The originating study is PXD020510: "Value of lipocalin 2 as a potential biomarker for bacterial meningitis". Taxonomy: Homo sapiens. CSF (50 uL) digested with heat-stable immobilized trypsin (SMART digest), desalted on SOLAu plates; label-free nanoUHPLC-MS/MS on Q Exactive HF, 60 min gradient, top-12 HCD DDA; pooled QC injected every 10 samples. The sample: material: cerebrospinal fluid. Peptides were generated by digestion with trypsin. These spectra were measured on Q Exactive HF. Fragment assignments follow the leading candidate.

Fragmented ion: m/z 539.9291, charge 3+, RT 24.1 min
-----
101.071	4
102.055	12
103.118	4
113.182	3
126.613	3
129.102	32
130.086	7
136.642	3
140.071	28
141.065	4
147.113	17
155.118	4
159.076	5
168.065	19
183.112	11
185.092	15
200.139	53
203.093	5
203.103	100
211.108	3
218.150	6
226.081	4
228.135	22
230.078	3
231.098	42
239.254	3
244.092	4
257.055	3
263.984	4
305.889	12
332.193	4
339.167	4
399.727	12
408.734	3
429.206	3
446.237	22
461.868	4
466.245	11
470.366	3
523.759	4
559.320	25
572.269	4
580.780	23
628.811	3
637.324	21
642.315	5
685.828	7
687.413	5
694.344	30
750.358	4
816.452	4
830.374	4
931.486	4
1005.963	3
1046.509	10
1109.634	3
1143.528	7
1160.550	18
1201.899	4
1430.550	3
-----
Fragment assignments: 147.113 is y1, 218.150 is y2, 332.193 is y3, 446.237 is y4, 559.320 is y5, 687.413 is y6, 816.452 is y7, 408.734 is y7(2+), 931.486 is y8, 466.245 is y8(2+), 1046.509 is y9, 523.759 is y9(2+), 1160.550 is y10, 580.780 is y10(2+), 637.324 is y11(2+), 694.344 is y12(2+), 231.098 is b2, 572.269 is b5, 129.102 is y1-H2O, 130.086 is y1-NH3, 200.139 is y2-H2O, 429.206 is y4-NH3, 399.727 is y7-H2O(2+), 1143.528 is y10-NH3, 628.811 is y11-NH3(2+), 685.828 is y12-NH3(2+), 750.358 is y13-NH3(2+), 203.103 is a2, 226.081 is int EN-H2O, 228.135 is int NL, 230.078 is int ND, 244.092 is int EN, 102.055 is imm(E)
Sequence: TENLNDDEKLNNAK
How sure: 99%
Mods: none
Precursor error: +0.8 ppm
Backbone bonds with an ion: 12 of 13
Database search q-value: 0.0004
Protein match: Plastin-2 (LCP1, P13796)